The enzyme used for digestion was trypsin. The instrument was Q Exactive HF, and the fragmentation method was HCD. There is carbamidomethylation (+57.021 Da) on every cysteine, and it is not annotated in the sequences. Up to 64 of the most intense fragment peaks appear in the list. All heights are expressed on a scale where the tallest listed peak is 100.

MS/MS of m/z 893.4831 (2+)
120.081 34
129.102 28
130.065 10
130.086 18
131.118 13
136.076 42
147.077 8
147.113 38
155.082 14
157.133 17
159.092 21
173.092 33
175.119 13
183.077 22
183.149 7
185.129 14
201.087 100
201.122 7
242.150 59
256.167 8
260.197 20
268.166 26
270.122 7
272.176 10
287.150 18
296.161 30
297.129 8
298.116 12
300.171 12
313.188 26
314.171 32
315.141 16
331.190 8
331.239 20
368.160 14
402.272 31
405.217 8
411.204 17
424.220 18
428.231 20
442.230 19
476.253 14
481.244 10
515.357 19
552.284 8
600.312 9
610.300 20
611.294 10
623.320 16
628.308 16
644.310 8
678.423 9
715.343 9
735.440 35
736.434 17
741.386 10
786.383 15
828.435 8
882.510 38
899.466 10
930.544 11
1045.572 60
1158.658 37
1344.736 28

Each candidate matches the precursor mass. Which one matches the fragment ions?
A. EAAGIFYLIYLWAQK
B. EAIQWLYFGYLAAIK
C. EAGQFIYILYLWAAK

B

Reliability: 0.99
Peaks accounted for:
  120.081 imm(F)
  129.102 y1-H2O
  130.086 y1-NH3
  136.076 imm(Y)
  147.113 y1
  157.133 int(AI-CO)
  159.092 imm(W)
  173.092 a2
  183.077 b2-H2O
  185.129 int(AI)
  201.087 b2
  242.150 int(IQ)
  256.167 int(LAA)
  260.197 y2
  272.176 int(WL-CO)
  296.161 b3-H2O
  300.171 int(WL)
  313.188 int(AIQ)
  314.171 b3
  368.160 int(YFG)
  402.272 y4
  424.220 b4-H2O
  428.231 int(IQW)
  442.230 b4
  481.244 int(LYFG)
  515.357 y5
  600.312 a5
  610.300 b5-H2O
  628.308 b5
  678.423 y6
  735.440 y7
  741.386 b6
  882.510 y8
  1045.572 y9
  1158.658 y10
  1344.736 y11